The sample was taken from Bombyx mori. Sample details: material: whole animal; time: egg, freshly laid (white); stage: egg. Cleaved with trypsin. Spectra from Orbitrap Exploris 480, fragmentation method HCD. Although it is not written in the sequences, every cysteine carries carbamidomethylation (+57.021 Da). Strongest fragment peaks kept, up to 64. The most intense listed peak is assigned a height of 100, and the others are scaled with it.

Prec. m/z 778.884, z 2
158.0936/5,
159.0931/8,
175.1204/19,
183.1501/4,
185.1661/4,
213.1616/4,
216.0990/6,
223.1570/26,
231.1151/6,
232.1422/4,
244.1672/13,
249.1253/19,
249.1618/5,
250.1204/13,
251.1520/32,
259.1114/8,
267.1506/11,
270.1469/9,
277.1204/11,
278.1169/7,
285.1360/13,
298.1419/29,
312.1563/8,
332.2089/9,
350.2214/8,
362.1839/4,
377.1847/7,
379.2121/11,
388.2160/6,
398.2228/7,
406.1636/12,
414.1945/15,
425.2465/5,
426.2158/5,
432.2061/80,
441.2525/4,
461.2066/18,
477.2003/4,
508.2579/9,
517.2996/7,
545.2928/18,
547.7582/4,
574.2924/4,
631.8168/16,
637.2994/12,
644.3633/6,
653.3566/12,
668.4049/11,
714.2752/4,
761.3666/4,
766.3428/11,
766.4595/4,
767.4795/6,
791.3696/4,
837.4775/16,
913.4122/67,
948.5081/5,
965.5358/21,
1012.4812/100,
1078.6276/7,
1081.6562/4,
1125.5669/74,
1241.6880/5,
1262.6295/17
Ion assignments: 175.1204: y1, 232.1422: y2, 379.2121: y3, 508.2579: y4, 637.2994: y5, 766.3428: y6, 913.4122: y7, 1012.4812: y8, 1125.5669: y9, 1262.6295: y10, 631.8168: y10 2+, 432.2061: b3, 545.2928: b4, 644.3633: b5, 158.0936: y1-NH3, 362.1839: y3-NH3, 414.1945: b3-H2O, 267.1506: a2, 517.2996: a4, 185.1661: LV-CO internal, 213.1616: LV internal, 223.1570: HL-CO internal, 249.1253: FE-CO internal, 251.1520: HL internal, 259.1114: FE-H2O internal, 277.1204: FE internal, 285.1360: FH internal, 350.2214: HLV internal, 398.2228: FHL internal, 406.1636: FEE internal
Candidates:
1. FFHLVFEEEFGR (confidence 99%)
PTMs: none
Share of listed intensity explained: 70%
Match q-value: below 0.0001
From protein: Eukaryotic translation initiation factor 3 subunit I (Q1HPW4)
Location: 270-281
Neutral mass: 1555.753 Da
Order not fixed by the main ion series: none